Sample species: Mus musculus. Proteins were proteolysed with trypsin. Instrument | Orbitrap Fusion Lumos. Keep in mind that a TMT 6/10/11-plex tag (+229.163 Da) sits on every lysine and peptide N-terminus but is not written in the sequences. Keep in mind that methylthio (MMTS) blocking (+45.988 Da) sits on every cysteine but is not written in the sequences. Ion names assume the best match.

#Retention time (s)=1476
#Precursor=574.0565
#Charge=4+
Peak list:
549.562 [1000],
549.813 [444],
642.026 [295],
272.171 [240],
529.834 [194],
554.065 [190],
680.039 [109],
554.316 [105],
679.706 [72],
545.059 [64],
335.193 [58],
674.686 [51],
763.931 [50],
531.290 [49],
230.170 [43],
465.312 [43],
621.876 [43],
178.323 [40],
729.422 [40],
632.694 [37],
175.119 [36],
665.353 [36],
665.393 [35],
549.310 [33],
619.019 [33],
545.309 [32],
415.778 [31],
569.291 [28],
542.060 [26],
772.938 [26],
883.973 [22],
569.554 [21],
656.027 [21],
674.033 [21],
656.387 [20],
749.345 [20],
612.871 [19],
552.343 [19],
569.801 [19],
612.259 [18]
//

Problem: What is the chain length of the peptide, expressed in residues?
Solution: Length: 17 residues.

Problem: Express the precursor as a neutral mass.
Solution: From (m/z − 1.00728) × 4 we get 2292.197 Da.

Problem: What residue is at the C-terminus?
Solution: R, arginine.

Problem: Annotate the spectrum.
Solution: 175.12 -> y1; 230.17 -> intact tag; 272.17 -> y2; 415.78 -> b4++; 465.31 -> b5++; 529.83 -> b6++; 549.56 -> p-H3PO4++++; 549.81 -> p-H3PO4++++ M+1; 554.32 -> y5-H3PO4; 569.29 -> y11-H3PO4++; 569.55 -> p-H2O++++; 569.80 -> p-NH3++++; 612.87 -> b8-H2O++; 619.02 -> b14+++; 621.88 -> b8++; 656.39 -> b9-H2O++; 665.39 -> b9++; 674.69 -> b15+++; 729.42 -> b10++; 749.35 -> y6; 763.93 -> b11-H2O++; 772.94 -> b11++

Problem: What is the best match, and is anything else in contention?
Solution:
- SVGKVEPSSQSPGRS[+79.9663]PR [0.90]
- SVGKVEPSSQS[+79.9663]PGRSPR [0.10]

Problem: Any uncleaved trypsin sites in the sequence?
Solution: Yes, 2; the enzyme did not cut after K4 and R14.